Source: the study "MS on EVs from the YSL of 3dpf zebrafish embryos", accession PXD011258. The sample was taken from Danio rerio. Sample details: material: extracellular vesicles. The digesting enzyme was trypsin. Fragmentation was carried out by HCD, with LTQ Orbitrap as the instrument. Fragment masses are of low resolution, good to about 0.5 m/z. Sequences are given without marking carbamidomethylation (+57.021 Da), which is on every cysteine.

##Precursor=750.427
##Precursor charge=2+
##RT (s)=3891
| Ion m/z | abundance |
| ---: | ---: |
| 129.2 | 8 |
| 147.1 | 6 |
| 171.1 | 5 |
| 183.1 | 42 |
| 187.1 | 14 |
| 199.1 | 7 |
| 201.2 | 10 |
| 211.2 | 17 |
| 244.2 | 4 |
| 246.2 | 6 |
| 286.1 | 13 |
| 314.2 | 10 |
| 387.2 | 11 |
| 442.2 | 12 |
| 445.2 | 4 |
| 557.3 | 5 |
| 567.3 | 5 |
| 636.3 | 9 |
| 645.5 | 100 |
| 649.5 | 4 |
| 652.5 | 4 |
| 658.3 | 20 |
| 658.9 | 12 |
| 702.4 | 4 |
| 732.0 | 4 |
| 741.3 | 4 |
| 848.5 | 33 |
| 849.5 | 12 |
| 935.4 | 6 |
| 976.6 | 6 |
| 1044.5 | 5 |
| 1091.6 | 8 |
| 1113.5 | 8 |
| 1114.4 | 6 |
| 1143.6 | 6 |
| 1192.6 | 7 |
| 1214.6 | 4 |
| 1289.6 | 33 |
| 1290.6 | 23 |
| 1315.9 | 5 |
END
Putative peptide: [Delta:H(2)C(2)]-ALPTDKPLASAYVK (confidence 0.85)
Modifications: an acetaldehyde adduct on the N-terminus | Theoretical neutral mass: 1498.8395 Da | Matched intensity: 63% | Backbone bonds with an ion: 8 of 13 | Neutral mass: 1498.839 Da | Order taken from the database: T4-D5, P7-A9, S10-Y12
Fragment matches: 645.5 [y12^2]; 183.1 [a2]; 1289.6 [y12]; 848.5 [y8]; 1290.6 [y12 isotope]; 211.2 [b2]; 849.5 [y8 isotope]; 636.3 [y12-H2O^2]; 129.2 [y1-H2O]; 1192.6 [y11]; 147.1 [y1]; 976.6 [y9]; 246.2 [y2]; 567.3 [y5]; 702.4 [y13^2]; 652.5 [b6]